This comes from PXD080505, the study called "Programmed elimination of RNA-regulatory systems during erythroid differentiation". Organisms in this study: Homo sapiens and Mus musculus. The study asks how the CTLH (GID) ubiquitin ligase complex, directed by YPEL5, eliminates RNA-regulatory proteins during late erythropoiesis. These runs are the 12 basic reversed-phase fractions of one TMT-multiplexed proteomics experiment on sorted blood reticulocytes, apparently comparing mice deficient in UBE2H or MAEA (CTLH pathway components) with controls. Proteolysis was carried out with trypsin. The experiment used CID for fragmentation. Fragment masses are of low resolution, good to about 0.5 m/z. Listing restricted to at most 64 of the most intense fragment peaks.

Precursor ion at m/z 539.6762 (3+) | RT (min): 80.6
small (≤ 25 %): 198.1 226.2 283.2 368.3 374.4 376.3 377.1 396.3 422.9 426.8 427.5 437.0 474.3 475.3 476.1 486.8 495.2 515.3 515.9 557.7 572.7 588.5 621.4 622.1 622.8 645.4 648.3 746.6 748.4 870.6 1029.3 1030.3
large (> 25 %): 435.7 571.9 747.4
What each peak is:
435.7: y6²⁺
747.4: b5
571.9: b9²⁺
376.3: y1
621.4: b10²⁺
475.3: y2
515.3: b8²⁺
748.4: b5 isotope
645.4: y4
870.6: y6
648.3: b4
374.4: b5²⁺
588.5: y3
377.1: y1 isotope
476.1: y2 isotope
Interpretation: [+229.1629]-SFLAVPQGLVK[+229.1629] - 0.99
Error: +0.0 ppm
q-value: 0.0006
From protein: Glomulin (Glmn, Q8BZM1)